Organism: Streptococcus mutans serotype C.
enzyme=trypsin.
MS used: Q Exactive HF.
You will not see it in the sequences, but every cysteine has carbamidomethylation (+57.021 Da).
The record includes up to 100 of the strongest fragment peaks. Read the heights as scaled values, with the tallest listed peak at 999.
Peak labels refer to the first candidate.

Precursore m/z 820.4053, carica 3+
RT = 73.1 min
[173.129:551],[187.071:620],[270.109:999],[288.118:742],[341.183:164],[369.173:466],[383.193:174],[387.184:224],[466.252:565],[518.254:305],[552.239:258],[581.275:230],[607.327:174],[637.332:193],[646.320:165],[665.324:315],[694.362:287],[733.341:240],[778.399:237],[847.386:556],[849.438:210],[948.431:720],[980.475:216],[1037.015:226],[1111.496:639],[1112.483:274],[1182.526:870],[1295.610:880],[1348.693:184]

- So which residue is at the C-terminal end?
  K (lysine).

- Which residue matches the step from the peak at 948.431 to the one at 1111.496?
  The match is tyrosine (Y): gap 163.065, residue mass 163.063.

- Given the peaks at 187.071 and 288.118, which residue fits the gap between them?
  The gap comes to 101.047. The residue that fits is threonine (T), residue mass 101.048.

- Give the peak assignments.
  {"518.254": "y4", "646.320": "y5 +Q", "733.341": "y6 +S", "847.386": "y7 +N", "948.431": "y8 +T", "1111.496": "y9 +Y", "1182.526": "y10 +A", "1295.610": "y11 +L", "980.475": "y17(2+)", "1037.015": "y18(2+) +L", "187.071": "b2 +GE", "288.118": "b3 +T", "387.184": "b4 +V", "1348.693": "b13", "270.109": "b3-H2O", "369.173": "b4-H2O"}

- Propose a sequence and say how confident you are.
  GETVLLEGDHILAYTNSQNQEK
Confidence: confident, 99%

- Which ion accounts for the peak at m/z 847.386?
  Ion y7 is the peak at m/z 847.386: the last 7 residues (NSQNQEK), charge 1+.